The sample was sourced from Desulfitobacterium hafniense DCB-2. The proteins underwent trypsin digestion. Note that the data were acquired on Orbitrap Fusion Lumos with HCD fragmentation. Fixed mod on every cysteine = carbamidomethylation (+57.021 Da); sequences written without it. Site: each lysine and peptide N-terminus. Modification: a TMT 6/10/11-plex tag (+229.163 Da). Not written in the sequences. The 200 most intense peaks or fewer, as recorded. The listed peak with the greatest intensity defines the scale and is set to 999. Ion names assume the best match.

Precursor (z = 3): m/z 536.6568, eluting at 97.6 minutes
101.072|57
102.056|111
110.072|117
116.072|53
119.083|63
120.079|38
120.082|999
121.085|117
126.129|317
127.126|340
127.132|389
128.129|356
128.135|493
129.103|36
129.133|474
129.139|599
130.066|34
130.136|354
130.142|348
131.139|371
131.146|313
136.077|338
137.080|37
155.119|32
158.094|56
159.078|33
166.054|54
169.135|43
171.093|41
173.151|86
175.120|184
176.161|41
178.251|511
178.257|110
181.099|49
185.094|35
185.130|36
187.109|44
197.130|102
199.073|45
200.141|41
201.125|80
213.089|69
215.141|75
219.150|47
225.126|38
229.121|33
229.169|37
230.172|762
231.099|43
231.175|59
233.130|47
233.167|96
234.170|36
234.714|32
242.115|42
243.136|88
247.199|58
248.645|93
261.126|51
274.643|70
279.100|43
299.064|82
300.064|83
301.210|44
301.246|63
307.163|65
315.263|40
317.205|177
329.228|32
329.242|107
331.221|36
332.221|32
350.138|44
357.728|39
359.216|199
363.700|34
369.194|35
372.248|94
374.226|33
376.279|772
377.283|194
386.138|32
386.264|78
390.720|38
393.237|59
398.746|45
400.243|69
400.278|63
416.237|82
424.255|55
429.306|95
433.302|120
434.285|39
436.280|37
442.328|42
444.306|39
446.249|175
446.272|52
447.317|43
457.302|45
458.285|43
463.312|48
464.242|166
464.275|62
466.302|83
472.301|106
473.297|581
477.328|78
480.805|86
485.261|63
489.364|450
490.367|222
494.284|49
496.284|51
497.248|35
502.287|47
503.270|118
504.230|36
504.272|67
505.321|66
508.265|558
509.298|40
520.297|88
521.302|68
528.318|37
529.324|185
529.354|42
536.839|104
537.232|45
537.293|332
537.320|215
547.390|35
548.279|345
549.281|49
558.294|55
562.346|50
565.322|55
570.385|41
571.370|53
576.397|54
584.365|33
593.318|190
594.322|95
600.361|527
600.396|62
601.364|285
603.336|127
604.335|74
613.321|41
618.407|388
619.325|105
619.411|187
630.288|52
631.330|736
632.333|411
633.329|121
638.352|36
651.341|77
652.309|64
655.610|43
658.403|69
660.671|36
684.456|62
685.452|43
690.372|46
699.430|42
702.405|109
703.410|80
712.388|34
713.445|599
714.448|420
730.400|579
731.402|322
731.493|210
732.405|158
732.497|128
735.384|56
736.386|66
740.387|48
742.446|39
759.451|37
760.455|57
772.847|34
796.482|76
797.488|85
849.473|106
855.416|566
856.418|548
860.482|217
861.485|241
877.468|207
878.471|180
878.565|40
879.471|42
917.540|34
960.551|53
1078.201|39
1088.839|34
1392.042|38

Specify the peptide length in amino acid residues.
Peptide length = 10 residues.

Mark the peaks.
101.07 = immonium Q, 102.06 = immonium E, 120.08 = immonium F, 121.09 = immonium F isotope, 126.13 = tag reporter, 127.13 = tag reporter, 127.13 = tag reporter, 128.13 = tag reporter, 128.14 = tag reporter, 129.13 = tag reporter, 129.14 = tag reporter, 130.14 = tag reporter, 130.14 = tag reporter, 131.14 = tag reporter, 131.15 = tag reporter, 230.17 = tag ion, 231.18 = tag ion isotope, 331.22 = a1, 359.22 = b1, 376.28 = y1, 377.28 = y1 isotope, 416.24 = b2, 480.81 = y6-NH3^2, 485.26 = b3-H2O, 489.36 = y2, 490.37 = y2 isotope, 503.27 = b3, 504.27 = b3 isotope, 600.40 = y3-H2O, 603.34 = a4, 604.34 = a4 isotope, 613.32 = b4-H2O, 618.41 = y3, 619.41 = y3 isotope, 631.33 = b4, 632.33 = b4 isotope, 702.41 = a5, 703.41 = a5 isotope, 712.39 = b5-H2O, 730.40 = b5, 731.40 = b5 isotope, 731.49 = y4, 732.41 = b5 2nd isotope, 732.50 = y4 isotope, 849.47 = a6, 877.47 = b6, 878.47 = b6 isotope, 878.57 = y5, 879.47 = b6 2nd isotope

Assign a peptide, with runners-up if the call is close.
EGSQVFLELK
Estimated probability: 0.99

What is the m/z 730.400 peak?
The ion b5 gives the peak at m/z 730.400; it corresponds to the first 5 residues (EGSQV), charge 1+.

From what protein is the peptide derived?
Arylsulfotransferase (Dhaf_0171, B8FZF6), residues 553 to 562.